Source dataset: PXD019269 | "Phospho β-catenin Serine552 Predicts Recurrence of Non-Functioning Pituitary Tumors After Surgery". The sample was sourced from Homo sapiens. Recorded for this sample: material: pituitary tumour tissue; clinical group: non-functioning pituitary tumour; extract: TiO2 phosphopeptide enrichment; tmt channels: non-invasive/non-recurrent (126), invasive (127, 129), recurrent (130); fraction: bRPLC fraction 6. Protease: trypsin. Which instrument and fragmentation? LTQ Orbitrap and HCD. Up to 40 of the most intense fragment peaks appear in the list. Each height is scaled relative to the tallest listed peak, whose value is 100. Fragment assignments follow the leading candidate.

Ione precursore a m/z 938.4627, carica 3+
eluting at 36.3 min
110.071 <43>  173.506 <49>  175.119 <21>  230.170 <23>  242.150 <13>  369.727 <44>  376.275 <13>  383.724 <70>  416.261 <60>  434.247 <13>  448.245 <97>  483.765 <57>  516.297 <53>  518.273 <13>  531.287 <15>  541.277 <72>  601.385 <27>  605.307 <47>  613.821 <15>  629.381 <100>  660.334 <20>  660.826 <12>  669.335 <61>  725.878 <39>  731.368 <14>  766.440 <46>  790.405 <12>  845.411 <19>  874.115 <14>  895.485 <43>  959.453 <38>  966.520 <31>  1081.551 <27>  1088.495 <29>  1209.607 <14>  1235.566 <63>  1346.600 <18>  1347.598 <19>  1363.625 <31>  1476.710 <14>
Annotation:
y1 +R 175.119
y3 +LQ 416.261
y4 +D 531.287
y5 +E 660.334
y6 +A 731.368
y7 +N 845.411
y8 +N 959.453
y9 +E 1088.495
y10 +F 1235.566
y11 +Q 1363.625
y12 +L 1476.710
b3 +(+229.16)-GTQ 516.297
b4 +L 629.381
b5 +H 766.440
b5++ 383.724
b6 +E 895.485
b6++ 448.245
b7 +A 966.520
b7++ 483.765
b8 +N(+0.98) 1081.551
b8++ 541.277
b9 +Q 1209.607
b9++ 605.307
b10++ +Q 669.335
b11++ +L 725.878
y11-NH3 1346.600
b10-NH3++ 660.826
a4 601.385
int QL 242.150
imm. H 110.071
whole tag 230.170
y11-NH3 13C 1347.598
Peptide: (+229.16)-GTQLHEAN(+0.98)QQLQFENNAEDLQR (confidence 99%)
PTMs: a TMT 6/10/11-plex tag on the N-terminus and deamidation on N8
Elemental formula: C115[13C]4H186N35[15N]O43
Explained intensity: 88%
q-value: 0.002
Neutral mass: 2812.366 Da
Stretches of unproven order: G1-Q3, L20-Q21